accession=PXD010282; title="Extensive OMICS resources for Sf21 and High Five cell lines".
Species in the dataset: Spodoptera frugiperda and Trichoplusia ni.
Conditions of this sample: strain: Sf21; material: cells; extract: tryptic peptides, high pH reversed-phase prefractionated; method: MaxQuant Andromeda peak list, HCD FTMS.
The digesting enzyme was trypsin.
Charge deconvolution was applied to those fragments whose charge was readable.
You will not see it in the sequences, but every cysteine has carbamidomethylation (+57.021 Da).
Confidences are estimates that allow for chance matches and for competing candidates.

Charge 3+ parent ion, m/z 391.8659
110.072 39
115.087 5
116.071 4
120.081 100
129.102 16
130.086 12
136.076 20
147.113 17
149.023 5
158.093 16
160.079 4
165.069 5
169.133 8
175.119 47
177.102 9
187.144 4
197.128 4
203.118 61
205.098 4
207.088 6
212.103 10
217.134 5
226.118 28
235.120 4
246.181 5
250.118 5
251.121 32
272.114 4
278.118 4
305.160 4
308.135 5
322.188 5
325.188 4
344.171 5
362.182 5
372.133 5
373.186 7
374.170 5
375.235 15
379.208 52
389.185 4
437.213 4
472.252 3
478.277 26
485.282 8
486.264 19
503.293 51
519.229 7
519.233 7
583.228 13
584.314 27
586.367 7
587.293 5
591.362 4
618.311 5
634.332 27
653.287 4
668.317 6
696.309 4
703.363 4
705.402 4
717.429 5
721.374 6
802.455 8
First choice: M(+15.99)SHPNIVGFR - 99%
Mods: oxidation on M1; Bond coverage: 7 of 9; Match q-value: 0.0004; Neutral mass: 1172.576 Da; Residues the ladder does not order: M1-H3
Interpreted peaks: {"imm(H)": 110.072, "imm(F)": 120.081, "y1-NH3": 158.093, "y1": 175.119, "y2-NH3": 305.160, "b3-CH4SO": 308.135, "y2": 322.188, "PNI internal": 325.188, "y3-NH3": 362.182, "b3": 372.133, "y3": 379.208, "b7-H2O++": 389.185, "y4": 478.277, "b5-CH4SO": 519.229, "b5": 583.228, "precursor++": 587.293, "y5": 591.362, "a6": 668.317, "b6": 696.309, "y6": 705.402, "y7": 802.455}